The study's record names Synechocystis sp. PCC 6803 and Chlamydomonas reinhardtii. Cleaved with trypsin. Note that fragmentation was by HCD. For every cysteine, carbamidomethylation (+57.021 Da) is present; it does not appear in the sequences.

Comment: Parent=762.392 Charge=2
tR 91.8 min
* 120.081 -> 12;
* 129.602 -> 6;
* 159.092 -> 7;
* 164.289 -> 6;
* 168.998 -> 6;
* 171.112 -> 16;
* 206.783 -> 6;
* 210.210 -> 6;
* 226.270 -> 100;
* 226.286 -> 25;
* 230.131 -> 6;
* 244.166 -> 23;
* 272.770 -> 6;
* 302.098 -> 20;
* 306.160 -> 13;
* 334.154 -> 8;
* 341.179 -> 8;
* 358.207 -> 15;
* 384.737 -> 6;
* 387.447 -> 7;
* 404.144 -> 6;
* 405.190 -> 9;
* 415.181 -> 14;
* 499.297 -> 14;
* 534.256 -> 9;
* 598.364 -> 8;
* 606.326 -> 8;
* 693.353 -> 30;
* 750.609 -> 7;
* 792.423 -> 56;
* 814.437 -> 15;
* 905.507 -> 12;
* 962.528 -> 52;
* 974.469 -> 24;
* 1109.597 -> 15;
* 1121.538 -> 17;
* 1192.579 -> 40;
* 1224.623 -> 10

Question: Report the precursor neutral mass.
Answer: The m/z less the proton mass (1.00728), all multiplied by 2, is 1522.769 Da.

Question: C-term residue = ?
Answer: The residue is lysine (K).

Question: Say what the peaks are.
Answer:
120.081,immonium F
171.112,b_2
244.166,y_2
302.098,GED internal
341.179,y_3-NH3
358.207,y_3
415.181,b_4
606.326,y_5
693.353,y_6
792.423,y_7
905.507,y_8
962.528,y_9
1109.597,y_10
1224.623,y_11

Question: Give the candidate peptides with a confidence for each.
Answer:
- LGEDFGIVSTFNPK (99%)

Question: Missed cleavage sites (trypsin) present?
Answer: None present.